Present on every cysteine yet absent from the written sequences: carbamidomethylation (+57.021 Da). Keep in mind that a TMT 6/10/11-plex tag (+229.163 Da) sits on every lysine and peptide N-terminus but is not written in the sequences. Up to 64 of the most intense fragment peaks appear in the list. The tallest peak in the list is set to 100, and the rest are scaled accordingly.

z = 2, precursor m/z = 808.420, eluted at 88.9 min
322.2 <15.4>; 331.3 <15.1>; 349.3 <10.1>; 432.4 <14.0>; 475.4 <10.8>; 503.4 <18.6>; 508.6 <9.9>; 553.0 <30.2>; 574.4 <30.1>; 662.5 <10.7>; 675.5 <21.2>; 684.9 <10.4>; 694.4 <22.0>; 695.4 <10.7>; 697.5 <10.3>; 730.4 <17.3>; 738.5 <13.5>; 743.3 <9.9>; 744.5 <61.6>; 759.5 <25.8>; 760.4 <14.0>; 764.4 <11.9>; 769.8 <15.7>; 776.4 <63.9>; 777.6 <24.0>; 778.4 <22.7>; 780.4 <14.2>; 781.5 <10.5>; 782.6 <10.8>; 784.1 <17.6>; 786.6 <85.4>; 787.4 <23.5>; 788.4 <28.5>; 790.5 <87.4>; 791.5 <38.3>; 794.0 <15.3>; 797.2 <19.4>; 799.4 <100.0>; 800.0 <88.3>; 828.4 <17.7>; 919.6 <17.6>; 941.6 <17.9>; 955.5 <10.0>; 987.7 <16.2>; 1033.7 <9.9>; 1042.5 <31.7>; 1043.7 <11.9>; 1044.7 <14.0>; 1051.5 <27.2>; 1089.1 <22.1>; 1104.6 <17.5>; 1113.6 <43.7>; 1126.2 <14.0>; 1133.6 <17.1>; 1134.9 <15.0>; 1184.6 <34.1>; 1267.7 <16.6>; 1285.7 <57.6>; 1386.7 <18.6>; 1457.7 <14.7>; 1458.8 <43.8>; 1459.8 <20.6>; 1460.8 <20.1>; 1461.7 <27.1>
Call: TTAATLMNAYSSR
Certainty: 99%
PTMs: only the fixed ones | Formula: C65[13C]4H115N18[15N]O23S | Protein match: Kinesin-like protein KIF11 (KIF11, P52732) | Observed mass: 1614.825 Da | Order not shown by the fragments: S11-R13
Peak identities: prec-H2O++ at 799.4, y12 at 1285.7, y10 at 1113.6, y11 at 1184.6, y9 at 1042.5, b4 at 574.4, b6 at 788.4, b5 at 675.5, b3 at 503.4, y8 at 941.6, y7 at 828.4, b7 at 919.6, b9 at 1104.6, b10 at 1267.7, b1 at 331.3, b2 at 432.4, y9 13C at 1043.7, a3 at 475.4, y6 at 697.5, y3 at 349.3, b8 at 1033.7

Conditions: Origin (species): Homo sapiens. Protease used: trypsin. Run on Orbitrap Fusion Lumos, fragmented with CID. The fragment scans are low resolution (about ±0.5 m/z).